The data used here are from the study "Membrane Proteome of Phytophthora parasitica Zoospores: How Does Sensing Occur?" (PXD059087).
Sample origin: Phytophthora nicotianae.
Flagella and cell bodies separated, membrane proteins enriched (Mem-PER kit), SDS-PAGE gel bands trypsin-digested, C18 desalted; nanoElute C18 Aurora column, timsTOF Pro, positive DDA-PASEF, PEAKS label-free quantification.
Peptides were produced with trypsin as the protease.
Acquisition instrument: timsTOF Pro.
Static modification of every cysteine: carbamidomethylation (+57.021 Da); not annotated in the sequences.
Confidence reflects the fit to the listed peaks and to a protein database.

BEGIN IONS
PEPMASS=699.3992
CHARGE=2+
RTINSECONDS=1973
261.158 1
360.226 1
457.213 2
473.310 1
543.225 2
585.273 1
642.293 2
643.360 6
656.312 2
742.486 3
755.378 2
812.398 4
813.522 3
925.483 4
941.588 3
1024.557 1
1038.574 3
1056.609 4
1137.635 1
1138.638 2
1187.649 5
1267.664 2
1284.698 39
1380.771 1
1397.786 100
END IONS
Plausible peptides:
#1 IPMDQAVGLLVNK - 0.99
PTMs: none | Mass error: +6.5 ppm | Share of listed intensity explained: 96% | Cleavages seen: 11 of 12 | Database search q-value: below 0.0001 | Measured neutral mass: 1396.784 Da | Residues the ladder does not order: N12-K13
Assignments:
- y2, 261.158
- y3, 360.226
- y4, 473.310
- y7, 742.486
- y8, 813.522
- y9, 941.588
- y10, 1056.609
- y11, 1187.649
- y12, 1284.698
- b4, 457.213
- b5, 585.273
- b6, 656.312
- b7, 755.378
- b8, 812.398
- b9, 925.483
- b10, 1038.574
- b11, 1137.635
- y12-NH3, 1267.664
- parent, 1397.786
- internal-PMDQA, 543.225
- internal-PMDQAV, 642.293
- b11 iso1, 1138.638